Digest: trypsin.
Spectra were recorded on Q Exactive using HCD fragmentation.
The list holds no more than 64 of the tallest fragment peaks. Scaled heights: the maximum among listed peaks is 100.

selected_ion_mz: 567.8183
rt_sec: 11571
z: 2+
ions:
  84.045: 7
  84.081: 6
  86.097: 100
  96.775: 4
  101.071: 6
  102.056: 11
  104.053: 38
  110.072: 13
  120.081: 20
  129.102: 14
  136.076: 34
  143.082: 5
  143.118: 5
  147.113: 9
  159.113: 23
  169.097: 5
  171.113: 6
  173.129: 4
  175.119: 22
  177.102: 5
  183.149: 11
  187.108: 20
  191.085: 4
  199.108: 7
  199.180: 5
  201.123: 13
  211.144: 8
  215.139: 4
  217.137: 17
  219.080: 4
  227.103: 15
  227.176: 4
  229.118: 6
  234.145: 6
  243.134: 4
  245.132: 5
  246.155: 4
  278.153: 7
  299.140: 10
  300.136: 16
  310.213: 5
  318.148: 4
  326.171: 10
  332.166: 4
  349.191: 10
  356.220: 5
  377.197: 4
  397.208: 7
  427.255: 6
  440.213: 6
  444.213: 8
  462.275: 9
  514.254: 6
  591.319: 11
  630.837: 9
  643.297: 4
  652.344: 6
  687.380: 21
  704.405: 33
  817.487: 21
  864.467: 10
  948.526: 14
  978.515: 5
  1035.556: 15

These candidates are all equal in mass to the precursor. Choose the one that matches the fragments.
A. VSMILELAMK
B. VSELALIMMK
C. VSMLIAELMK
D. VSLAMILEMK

VSMILELAMK, choice A. The b and y ion matches total 11 for A, 5 for B, 9 for C and 5 for D.

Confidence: near certain, 99%
Peak annotations:
- Imm-E-H2O, 84.045
- Imm-K-NH3, 84.081
- Imm-L/I, 86.097
- Imm-E, 102.056
- Imm-M, 104.053
- y1-H2O, 129.102
- y1, 147.113
- a2, 159.113
- b2-H2O, 169.097
- b2, 187.108
- SM-CO internal, 191.085
- IL-CO internal, 199.180
- LE-CO internal, 215.139
- MI-CO internal, 217.137
- SM internal, 219.080
- IL internal, 227.176
- LE internal, 243.134
- MI internal, 245.132
- y2, 278.153
- b3-H2O, 300.136
- b3, 318.148
- y3-NH3, 332.166
- y3, 349.191
- ILE internal, 356.220
- LELA internal, 427.255
- y4, 462.275
- y5, 591.319
- y6-NH3, 687.380
- y6, 704.405
- y7, 817.487
- y8, 948.526
- y9, 1035.556